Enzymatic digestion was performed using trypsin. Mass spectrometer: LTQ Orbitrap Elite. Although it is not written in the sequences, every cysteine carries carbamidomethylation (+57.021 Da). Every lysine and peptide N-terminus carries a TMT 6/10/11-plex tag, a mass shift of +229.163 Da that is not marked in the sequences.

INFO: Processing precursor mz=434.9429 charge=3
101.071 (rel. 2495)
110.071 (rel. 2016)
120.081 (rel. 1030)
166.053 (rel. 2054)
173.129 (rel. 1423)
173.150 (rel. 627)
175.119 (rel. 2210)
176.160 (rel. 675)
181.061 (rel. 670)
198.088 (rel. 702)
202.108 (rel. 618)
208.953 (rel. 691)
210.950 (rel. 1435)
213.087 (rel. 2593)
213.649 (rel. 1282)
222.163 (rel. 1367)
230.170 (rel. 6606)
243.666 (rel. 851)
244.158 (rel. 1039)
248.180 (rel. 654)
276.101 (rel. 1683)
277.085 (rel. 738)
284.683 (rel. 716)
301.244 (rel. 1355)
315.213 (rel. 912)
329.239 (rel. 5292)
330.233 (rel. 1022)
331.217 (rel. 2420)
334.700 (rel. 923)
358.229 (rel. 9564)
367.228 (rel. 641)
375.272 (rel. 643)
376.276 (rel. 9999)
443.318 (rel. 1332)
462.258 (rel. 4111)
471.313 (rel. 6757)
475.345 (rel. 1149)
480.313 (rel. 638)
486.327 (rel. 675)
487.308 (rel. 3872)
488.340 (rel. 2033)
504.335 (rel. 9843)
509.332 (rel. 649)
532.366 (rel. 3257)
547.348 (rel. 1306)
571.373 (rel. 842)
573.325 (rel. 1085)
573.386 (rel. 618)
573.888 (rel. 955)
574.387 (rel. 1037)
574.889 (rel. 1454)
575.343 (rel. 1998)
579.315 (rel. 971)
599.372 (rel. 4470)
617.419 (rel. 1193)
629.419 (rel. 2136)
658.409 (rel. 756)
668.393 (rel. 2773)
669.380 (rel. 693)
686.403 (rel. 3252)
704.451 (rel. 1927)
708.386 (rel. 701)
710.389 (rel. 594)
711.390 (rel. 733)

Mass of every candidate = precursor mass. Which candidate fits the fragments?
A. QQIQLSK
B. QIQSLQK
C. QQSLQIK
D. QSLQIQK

B; QIQSLQK. Totals of matched b and y ions: 4 for A, 8 for B, 5 for C and 5 for D.

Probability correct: 99%
Labelled peaks:
- immonium Q, 101.07
- tag ion, 230.17
- y2-NH3++, 244.16
- a1, 330.23
- b1, 358.23
- y1, 376.28
- a2, 443.32
- b2, 471.31
- y2-H2O, 486.33
- y2-NH3, 487.31
- y2, 504.34
- a3, 571.37
- b3, 599.37
- y3, 617.42
- a4, 658.41
- b4-H2O, 668.39
- b4-NH3, 669.38
- b4, 686.40
- y4, 704.45